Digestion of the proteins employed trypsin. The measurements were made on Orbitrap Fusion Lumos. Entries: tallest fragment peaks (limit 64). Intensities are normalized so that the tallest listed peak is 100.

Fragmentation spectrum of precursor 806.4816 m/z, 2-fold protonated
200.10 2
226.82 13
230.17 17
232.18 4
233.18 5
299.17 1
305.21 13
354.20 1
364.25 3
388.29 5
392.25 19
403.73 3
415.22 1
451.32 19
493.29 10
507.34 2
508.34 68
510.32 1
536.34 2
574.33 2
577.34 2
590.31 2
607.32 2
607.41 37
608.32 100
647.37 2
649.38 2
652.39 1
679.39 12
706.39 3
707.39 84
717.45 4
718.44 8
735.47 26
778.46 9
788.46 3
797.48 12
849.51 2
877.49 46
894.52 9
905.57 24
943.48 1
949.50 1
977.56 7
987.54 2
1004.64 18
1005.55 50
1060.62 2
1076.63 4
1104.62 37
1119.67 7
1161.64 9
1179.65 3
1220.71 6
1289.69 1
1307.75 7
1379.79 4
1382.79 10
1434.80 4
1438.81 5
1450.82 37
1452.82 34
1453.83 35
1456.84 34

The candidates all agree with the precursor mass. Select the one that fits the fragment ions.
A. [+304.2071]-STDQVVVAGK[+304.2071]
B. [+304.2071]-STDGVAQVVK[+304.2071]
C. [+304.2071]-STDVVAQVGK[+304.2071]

Best fit: C

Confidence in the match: 0.99
Assignments: y1+ at 451.32; y2+ at 508.34; y3+ at 607.41; y4+ at 735.47; y6+ at 905.57; y7+ at 1004.64; y8+ at 1119.67; y9+ at 1220.71; b1+ at 392.25; b2+ at 493.29; b3+ at 608.32; b4+ at 707.39; b6+ at 877.49; b7+ at 1005.55; b8+ at 1104.62; b9+ at 1161.64; y4-H2O+ at 717.45; y4-NH3+ at 718.44; b3-H2O+ at 590.31; b7-H2O+ at 987.54; a1+ at 364.25; a4+ at 679.39; a7+ at 977.56; a8+ at 1076.63; parent-H2O++ at 797.48; internal AQ at 200.10; internal VAQ at 299.17; internal TDVV at 415.22; whole tag at 305.21